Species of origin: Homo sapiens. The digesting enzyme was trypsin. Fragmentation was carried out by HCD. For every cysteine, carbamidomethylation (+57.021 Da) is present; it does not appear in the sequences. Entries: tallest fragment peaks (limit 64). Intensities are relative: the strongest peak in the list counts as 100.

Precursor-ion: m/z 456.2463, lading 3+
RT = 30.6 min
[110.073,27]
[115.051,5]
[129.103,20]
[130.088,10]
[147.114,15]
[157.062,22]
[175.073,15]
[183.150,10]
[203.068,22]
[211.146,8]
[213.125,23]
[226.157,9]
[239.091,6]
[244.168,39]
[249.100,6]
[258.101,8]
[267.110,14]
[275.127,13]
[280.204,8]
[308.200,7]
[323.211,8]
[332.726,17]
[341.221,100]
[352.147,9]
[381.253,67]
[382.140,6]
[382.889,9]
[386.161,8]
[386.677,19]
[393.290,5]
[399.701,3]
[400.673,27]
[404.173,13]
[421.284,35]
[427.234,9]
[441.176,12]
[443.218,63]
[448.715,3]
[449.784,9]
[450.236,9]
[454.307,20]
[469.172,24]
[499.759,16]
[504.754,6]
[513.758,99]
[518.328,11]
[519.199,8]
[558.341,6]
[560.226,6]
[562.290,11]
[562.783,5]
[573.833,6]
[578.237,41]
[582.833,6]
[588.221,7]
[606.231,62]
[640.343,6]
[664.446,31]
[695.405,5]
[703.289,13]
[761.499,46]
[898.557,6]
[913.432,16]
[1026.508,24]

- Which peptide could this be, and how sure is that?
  {"SDEHHPPILPPK": "confident, 99%"}

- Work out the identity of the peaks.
  147.114  y1
244.168  y2
341.221  y3
454.307  y4
664.446  y6
332.726  y6++
761.499  y7
381.253  y7++
898.557  y8
449.784  y8++
582.833  y10++
640.343  y11++
427.234  y11+++
203.068  b2
469.172  b4
606.231  b5
703.289  b6
352.147  b6++
400.673  b7++
913.432  b8
1026.508  b9
513.758  b9++
562.290  b10++
129.103  y1-H2O
130.088  y1-NH3
226.157  y2-H2O
323.211  y3-H2O
573.833  y10-H2O++
588.221  b5-H2O
504.754  b9-H2O++
175.073  a2
441.176  a4
578.237  a5
183.150  internal PI-CO
211.146  internal PI
249.100  internal EH-H2O
267.110  internal EH
275.127  internal HH
308.200  internal PPI
382.140  internal DEH
386.161  internal EHH-H2O
404.173  internal EHH
421.284  internal PPIL
519.199  internal DEHH
110.073  immonium H